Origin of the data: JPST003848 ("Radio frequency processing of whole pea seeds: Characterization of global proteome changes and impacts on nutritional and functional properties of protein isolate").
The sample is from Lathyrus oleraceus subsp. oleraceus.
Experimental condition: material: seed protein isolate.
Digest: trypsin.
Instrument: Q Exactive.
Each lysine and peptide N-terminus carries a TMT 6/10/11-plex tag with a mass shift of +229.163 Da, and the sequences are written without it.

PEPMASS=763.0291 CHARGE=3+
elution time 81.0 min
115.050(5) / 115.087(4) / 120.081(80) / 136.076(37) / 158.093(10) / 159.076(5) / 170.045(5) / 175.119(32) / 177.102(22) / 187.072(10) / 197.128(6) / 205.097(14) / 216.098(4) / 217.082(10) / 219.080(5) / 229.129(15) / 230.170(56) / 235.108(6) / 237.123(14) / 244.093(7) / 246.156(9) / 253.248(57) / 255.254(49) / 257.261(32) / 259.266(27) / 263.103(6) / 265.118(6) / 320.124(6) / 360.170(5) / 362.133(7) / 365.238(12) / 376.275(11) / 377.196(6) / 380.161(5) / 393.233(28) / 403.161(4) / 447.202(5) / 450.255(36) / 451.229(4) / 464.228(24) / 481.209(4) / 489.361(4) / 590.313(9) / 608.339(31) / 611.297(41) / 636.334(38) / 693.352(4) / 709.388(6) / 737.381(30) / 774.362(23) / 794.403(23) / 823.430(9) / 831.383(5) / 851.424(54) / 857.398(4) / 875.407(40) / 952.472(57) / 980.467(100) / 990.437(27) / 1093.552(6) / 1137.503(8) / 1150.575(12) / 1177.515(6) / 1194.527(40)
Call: YGWTGGEIGFDTYFSMAR (prob. 99%)
Modifications: only the fixed ones | Monoisotopic mass: 2286.0618 Da | Error: +1.6 ppm | Intensity explained: 81% | Bonds covered: 17 of 17 | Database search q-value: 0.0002 | Protein's organism: Pisum sativum | Residues whose order the peaks leave open: none
Fragment annotation:
115.050: int. GG
120.081: immonium F
136.076: immonium Y
158.093: y(1)-NH3
159.076: int. TG
175.119: y(1)
177.102: int. GF-CO
187.072: int. GE
205.097: int. GF
216.098: int. TGG
217.082: int. DT
219.080: int. SM
229.129: y(2)-NH3
230.170: intact tag
235.108: int. FS
237.123: int. TY-CO
244.093: int. GGE
246.156: y(2)
263.103: int. FD
265.118: int. TY
320.124: int. GFD
360.170: y(3)-NH3
365.238: a(1)
377.196: y(3)
393.233: b(1)
447.202: y(4)-NH3
450.255: b(2)
464.228: y(4)
608.339: a(3)
611.297: y(5)
636.334: b(3)
709.388: a(4)
737.381: b(4)
774.362: y(6)
794.403: b(5)
823.430: a(6)
851.424: b(6)
857.398: y(7)-H2O
875.407: y(7)
952.472: a(7)
980.467: b(7)
990.437: y(8)
1093.552: b(8)
1137.503: y(9)
1150.575: b(9)
1194.527: y(10)